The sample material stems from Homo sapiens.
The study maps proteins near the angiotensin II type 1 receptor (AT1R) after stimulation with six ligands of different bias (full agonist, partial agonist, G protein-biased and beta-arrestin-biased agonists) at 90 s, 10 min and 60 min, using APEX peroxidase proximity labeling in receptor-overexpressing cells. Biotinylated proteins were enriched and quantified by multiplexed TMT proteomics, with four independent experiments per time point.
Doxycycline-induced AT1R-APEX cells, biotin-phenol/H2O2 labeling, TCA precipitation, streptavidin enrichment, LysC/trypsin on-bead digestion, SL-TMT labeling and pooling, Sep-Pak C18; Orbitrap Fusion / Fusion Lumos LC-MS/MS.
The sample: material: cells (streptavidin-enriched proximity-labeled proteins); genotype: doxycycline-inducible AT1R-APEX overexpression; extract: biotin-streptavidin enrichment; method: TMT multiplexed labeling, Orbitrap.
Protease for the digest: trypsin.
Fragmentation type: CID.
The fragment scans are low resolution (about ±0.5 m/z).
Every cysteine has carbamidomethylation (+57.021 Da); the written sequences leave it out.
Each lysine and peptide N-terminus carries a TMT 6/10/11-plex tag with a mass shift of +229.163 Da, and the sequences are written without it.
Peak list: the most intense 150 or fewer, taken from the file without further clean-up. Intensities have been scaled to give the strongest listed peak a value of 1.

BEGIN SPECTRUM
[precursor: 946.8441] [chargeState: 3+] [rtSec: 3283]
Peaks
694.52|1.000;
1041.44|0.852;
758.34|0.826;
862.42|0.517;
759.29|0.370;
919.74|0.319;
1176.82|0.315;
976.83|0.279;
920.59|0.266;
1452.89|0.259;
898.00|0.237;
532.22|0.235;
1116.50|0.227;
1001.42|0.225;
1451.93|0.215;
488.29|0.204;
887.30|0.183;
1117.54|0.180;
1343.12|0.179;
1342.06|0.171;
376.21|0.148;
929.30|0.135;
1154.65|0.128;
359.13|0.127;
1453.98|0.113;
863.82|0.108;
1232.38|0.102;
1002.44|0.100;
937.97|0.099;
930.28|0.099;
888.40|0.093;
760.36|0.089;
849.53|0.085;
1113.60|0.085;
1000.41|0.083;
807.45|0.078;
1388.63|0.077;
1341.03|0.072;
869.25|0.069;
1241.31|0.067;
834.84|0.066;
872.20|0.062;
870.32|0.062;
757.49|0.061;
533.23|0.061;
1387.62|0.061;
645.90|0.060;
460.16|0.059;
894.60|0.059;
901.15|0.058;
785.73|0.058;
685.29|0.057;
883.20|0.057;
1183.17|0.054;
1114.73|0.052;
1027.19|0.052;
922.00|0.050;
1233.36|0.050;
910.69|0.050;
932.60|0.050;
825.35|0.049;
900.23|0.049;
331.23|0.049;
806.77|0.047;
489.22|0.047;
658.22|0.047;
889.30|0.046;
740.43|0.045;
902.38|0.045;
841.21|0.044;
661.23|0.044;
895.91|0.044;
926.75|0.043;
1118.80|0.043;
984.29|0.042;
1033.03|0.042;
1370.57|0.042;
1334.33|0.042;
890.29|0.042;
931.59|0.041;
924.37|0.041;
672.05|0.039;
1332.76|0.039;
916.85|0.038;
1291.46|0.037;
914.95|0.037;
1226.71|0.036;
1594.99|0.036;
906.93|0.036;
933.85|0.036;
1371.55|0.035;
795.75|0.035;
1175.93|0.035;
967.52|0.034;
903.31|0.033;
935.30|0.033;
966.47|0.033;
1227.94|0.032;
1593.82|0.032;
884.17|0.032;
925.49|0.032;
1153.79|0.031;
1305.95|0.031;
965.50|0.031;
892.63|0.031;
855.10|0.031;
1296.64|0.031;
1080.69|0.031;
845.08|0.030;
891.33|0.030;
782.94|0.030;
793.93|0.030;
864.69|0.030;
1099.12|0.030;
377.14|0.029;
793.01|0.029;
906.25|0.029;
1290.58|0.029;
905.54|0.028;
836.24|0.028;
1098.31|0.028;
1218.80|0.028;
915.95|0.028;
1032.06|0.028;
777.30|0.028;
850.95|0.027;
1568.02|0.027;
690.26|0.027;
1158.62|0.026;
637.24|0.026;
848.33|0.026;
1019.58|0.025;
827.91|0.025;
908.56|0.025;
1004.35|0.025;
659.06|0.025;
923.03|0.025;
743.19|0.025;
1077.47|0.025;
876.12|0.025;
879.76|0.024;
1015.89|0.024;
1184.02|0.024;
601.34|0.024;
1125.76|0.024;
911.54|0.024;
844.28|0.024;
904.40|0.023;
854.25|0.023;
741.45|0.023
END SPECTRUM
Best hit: EEPSSIEDRDPQILLEPEGVK (very strong, 99%)
Monoisotopic mass: 2837.5064 Da | Precursor mass error: +1.4 ppm | Intensity explained: 49% | Backbone bonds with an ion: 12 of 20 | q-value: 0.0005 | Precursor neutral mass: 2837.510 Da
Interpreted peaks: 694.52 (b10++) | 1041.44 (b16++) | 758.34 (y5) | 862.42 (y13++) | 919.74 (y14++ or b14++) | 976.83 (b15++) | 532.22 (y3) | 1116.50 (b8) | 1001.42 (b7) | 1451.93 (y11) | 488.29 (b2) | 887.30 (y6) | 1117.54 (b8 iso1) | 376.21 (y1) | 359.13 (b1) | 863.82 (b13++) | 1232.38 (b20++) | 1002.44 (b7 iso1) | 888.40 (y6 iso1) | 1113.60 (y8) | 1000.41 (y7) | 533.23 (y3 iso1) | 1387.62 (b10) | 460.16 (a2) | 1114.73 (y8 iso1) | 489.22 (b2 iso1) | 1226.71 (y9) | 377.14 (y1 iso1)